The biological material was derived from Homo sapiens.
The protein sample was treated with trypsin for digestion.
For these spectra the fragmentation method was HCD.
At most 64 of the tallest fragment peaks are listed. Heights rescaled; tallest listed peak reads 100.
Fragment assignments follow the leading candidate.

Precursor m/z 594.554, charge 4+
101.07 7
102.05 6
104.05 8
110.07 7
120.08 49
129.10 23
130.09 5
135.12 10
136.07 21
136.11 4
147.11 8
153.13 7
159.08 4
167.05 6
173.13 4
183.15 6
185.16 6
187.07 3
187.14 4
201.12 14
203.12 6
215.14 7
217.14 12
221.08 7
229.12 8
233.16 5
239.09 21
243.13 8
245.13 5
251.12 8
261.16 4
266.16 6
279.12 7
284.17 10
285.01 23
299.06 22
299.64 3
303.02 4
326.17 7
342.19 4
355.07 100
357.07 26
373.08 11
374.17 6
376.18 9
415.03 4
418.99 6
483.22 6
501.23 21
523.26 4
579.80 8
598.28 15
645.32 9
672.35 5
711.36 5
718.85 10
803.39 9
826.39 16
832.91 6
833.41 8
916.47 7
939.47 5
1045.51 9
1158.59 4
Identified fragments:
- y1, 147.11
- y2, 284.17
- y5, 672.35
- y6, 803.39
- y7, 916.47
- y8, 1045.51
- y8(2+), 523.26
- y9, 1158.59
- y9(2+), 579.80
- y10(2+), 645.32
- y11(2+), 718.85
- y13(2+), 832.91
- b4, 501.23
- b5, 598.28
- b5(2+), 299.64
- b6, 711.36
- b7, 826.39
- b8, 939.47
- y1-H2O, 129.10
- y1-NH3, 130.09
- y2-H2O, 266.16
- b2-H2O(2+), 120.08
- b4-H2O, 483.22
- int. PID, 326.17
- int. MIE, 374.17
- int. DLF, 376.18
- immonium Q, 101.07
- immonium E, 102.05
- immonium M, 104.05
- immonium H, 110.07
- y13(2+) iso1, 833.41
Suggested sequence: KQDEPIDLFMIEIMEMKHK (prob. 0.90)
Mods: none | Chemical formula: C105H171N25O31S3 | Calculated mass: 2374.1735 Da | Bonds covered: 13 of 18 | Protein match: T-complex protein 1 subunit zeta (CCT6A, P40227) | Location: 181-199 | Measured neutral mass: 2374.187 Da | Residues whose order the peaks leave open: K1-E4, E15-K17